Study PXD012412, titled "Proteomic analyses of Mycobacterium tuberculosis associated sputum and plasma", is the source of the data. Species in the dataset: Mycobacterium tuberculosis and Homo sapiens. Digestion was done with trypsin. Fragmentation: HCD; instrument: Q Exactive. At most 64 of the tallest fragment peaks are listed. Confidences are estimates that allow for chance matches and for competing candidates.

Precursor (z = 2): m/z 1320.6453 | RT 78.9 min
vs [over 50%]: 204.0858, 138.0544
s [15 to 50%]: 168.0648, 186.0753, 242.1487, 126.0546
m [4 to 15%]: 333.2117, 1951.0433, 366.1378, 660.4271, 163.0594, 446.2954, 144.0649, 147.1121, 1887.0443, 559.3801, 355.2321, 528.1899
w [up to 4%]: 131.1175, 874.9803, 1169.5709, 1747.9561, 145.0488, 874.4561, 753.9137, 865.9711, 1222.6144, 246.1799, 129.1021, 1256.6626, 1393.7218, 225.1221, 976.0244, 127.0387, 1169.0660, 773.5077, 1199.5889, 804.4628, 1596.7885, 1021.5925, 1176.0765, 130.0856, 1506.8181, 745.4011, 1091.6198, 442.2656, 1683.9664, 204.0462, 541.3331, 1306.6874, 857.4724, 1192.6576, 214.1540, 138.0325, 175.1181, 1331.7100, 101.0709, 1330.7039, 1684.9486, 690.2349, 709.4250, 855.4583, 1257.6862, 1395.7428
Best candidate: LQLSNGN(HexNAc2Hex3)M(ox)TLTLLSVK
Confidence: 90%
Other contenders: none in contention
Mods: an N-glycan of composition HexNAc2Hex3 on N7 and oxidation on M8 | Elemental formula: C109H190N22O50S | Calculated monoisotopic mass: 2639.2722 Da | Share of listed intensity explained: 80% | Measured neutral mass: 2639.276 Da | Order taken from the database: L1-Q2, G6-N7, M8-T9
Marked peaks: 101.07 [imm. Q] | 129.10 [y1-18] | 130.09 [y1-17] | 138.05 [oxonium HexNAc fragment] | 144.06 [oxonium HexNAc fragment] | 147.11 [y1] | 168.06 [oxonium HexNAc-2H2O] | 186.08 [oxonium HexNAc-H2O] | 204.09 [oxonium HexNAc] | 214.15 [a2] | 225.12 [b2-17] | 242.15 [b2] | 246.18 [y2] | 333.21 [y3] | 355.23 [b3] | 366.14 [oxonium HexHexNAc] | 442.27 [b4] | 446.30 [y4] | 528.19 [oxonium Hex2HexNAc] | 559.38 [y5] | 660.43 [y6] | 745.40 [y14-17^2] | 753.91 [y14^2] | 773.51 [y7] | 976.02 [Y1^2] | 1021.59 [y9] | 1192.66 [y11] | 1306.69 [y12] | 1393.72 [y13] | 1506.82 [y14] | 1747.96 [Y0] | 1951.04 [Y1]